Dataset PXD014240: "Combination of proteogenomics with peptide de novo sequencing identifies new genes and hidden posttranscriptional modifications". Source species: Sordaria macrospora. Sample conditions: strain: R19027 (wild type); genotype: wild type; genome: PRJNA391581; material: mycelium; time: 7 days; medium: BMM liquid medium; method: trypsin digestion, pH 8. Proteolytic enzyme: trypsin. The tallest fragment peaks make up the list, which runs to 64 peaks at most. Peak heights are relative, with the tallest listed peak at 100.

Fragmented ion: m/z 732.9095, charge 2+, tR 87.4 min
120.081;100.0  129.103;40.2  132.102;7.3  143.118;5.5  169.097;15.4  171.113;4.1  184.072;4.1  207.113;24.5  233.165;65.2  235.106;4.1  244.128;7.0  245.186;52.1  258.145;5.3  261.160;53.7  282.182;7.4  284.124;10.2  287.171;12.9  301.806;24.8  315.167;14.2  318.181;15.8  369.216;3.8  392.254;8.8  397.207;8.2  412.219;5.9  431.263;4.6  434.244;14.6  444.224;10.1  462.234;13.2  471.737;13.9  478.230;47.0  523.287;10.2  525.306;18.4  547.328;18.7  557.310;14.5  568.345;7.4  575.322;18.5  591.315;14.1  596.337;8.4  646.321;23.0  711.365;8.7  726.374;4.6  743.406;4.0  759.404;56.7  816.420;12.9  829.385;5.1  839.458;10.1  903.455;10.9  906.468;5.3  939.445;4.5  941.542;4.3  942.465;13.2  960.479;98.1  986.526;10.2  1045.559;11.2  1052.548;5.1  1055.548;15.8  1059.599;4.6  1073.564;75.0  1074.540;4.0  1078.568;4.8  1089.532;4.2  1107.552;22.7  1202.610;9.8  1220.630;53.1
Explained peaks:
132.102  y1 +L
245.186  y2 +L
392.254  y3 +F
235.106  b2 +SF
478.230  b4 +KD
646.321  b6 +PA
759.404  b7 +I
816.420  b8 +G
903.455  b9 +S
960.479  b10 +G
1073.564  b11 +I
1220.630  b12 +F
942.465  b10-H2O
471.737  b10-H2O++
1055.548  b11-H2O
1202.610  b12-H2O
207.113  a2
143.118  int IG-CO
169.097  int PA
171.113  int IG
233.165  int IF-CO
244.128  int KD
258.145  int IGS
261.160  int IF
282.182  int PAI
284.124  int DPA
315.167  int IGSG
318.181  int GIF
397.207  int DPAI
412.219  int KDPA
431.263  int GIFL
120.081  imm(F)
Likeliest peptide: SFKDPAIGSGIFLL, 0.99
Molecular formula: C70H109N15O19 | Precursor error: +1.4 ppm | Matched intensity: 71% | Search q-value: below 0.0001 | Source protein: Fimbrin (SMACR_06170, A0A8S8ZRL9)